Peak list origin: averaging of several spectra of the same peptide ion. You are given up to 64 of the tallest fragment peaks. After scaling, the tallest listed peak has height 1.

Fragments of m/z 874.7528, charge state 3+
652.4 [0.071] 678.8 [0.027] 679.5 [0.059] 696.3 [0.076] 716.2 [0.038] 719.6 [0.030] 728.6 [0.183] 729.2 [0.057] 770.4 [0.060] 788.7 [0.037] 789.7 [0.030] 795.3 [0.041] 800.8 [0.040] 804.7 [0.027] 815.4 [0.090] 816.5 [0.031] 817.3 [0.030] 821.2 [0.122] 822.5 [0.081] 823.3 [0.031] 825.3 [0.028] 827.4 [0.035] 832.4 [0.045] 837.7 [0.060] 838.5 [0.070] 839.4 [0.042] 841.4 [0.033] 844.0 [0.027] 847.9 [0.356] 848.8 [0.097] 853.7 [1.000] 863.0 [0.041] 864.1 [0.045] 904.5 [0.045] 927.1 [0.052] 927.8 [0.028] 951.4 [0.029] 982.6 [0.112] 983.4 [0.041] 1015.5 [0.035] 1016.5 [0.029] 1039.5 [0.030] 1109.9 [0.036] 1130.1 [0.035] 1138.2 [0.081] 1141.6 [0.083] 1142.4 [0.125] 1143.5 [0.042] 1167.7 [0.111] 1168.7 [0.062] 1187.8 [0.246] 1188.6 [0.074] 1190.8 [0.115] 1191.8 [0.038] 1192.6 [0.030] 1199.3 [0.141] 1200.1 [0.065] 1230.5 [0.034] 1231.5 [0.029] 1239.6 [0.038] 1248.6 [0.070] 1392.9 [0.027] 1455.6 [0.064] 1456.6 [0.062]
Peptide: KPDNWEIVGKPQSQEAYGC(+57.02)M(+15.99)LR
Certainty: secure, 99%
PTMs: carbamidomethylation on C19 and oxidation on M20; Elemental formula: C113H176N32O36S2; Theoretical neutral mass: 2621.2366 Da; Taxon: Escherichia coli; Residues the ladder does not order: K1-P2, N4-E6, I7-V8, P11-Q12, S13-Q14, E15-A16, G18-R22
Annotation: 652.4 y5; 728.6 y12 2+; 770.4 b6; 815.4 y6; 816.5 y6 isotope; 821.2 y14 2+; 904.5 b16 2+; 927.1 y16 2+; 982.6 b8; 983.4 b8 isotope; 1015.5 y8; 1039.5 b9; 1141.6 y19 2+; 1167.7 b10; 1168.7 b10 isotope; 1199.3 y20 2+; 1230.5 y10; 1231.5 y10 isotope; 1392.9 b12; 1455.6 y12; 1456.6 y12 isotope

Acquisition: Sample from Escherichia coli. Fragmentation | CID. Fragment masses are of low resolution, good to about 0.5 m/z.